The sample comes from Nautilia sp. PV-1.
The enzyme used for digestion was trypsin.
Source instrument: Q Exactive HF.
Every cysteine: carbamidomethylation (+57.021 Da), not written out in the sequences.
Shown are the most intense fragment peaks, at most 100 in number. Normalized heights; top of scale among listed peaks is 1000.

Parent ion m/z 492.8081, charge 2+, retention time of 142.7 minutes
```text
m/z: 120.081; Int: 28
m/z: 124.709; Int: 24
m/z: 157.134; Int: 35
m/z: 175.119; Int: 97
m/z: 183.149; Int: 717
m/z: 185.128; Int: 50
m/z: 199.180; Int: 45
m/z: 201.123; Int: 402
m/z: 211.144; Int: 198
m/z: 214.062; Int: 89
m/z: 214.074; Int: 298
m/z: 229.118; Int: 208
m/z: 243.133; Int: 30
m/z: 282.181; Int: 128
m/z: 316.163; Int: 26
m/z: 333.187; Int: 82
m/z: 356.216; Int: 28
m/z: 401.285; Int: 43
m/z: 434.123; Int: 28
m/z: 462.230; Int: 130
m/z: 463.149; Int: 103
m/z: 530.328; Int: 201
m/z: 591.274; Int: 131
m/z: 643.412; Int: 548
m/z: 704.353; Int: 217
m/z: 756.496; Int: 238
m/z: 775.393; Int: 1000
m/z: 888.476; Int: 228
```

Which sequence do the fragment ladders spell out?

Precursor at m/z 492.8081 and 2+, hence neutral mass 983.602 Da.

y fragments, read from the C-terminus, starting with one water and one proton (19.018):
y1 175.119: +156.101 = R
y3 401.285: +226.166 = a mass that would fit L/I + L/I
y4 530.328: +129.043 = E
y5 643.412: +113.084 = L/I
y6 756.496: +113.084 = L/I
MH+ exceeds the last y ion by 228.11, corresponding to maybe D + L/I, or E + V, or M + P; order not shown

Putting the steps together: [gap 228.11]LLE[gap 226.166]R. This is not a full sequence. L stands for leucine or isoleucine, which have the same mass.

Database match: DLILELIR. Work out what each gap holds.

228.11 = DL (calculated 228.111)
226.166 = LI (calculated 226.168)
Whole peptide: calculated 983.602 Da, measured 983.602.

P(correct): 0.99
Assignments: 175.119 (y1); 401.285 (y3); 530.328 (y4); 643.412 (y5); 756.496 (y6); 229.118 (b2); 201.123 (a2); 356.216 (int. ILE)